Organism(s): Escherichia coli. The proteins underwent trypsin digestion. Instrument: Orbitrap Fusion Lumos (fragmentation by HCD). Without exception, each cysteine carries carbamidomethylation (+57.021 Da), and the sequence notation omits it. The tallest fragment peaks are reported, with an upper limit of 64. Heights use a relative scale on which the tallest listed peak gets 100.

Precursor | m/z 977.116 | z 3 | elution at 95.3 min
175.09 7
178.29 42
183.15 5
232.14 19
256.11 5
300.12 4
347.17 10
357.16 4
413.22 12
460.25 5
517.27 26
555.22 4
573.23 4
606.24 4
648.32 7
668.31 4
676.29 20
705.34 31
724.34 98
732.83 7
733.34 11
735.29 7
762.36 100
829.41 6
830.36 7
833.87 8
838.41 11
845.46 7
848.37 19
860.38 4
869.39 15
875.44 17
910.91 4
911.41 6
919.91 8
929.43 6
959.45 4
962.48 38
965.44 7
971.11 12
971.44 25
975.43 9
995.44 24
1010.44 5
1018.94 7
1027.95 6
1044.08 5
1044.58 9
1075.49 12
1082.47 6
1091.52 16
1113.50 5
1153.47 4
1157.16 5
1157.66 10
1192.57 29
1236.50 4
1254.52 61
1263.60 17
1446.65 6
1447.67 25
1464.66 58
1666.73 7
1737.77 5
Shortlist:
1) TPEYDELFSGDPIW(+15.99)ATESIGGMGLDGR [0.99]
Mods: oxidation on W14; Chemical formula: C128H189N31O46S; Theoretical neutral mass: 2928.3124 Da; Share of listed intensity explained: 74%; Bond coverage: 19 of 26; Protein match: Formate acetyltransferase 1 (pflB, P09373); Protein positions: 321-347; Precursor neutral mass: 2928.326 Da
Peak annotations:
232.14: y2
347.17: y3
413.22: PIW(+15.99) internal
460.25: y4
517.27: y5
606.24: b5
648.32: y6
705.34: y7
724.34: y14-18(2+)
733.34: y14(2+)
735.29: b6
762.36: y8
829.41: y16-18(2+)
830.36: b7-18
838.41: y16(2+)
848.37: b7
875.44: y9
962.48: y10
971.11: precursor-18(3+)
971.44: precursor-17(3+)
995.44: b8
1082.47: b9
1091.52: y11
1192.57: y12
1236.50: b11-18
1254.52: b11
1263.60: y13
1446.65: b13-18
1447.67: y14-18
1464.66: b13
1666.73: b14
1737.77: b15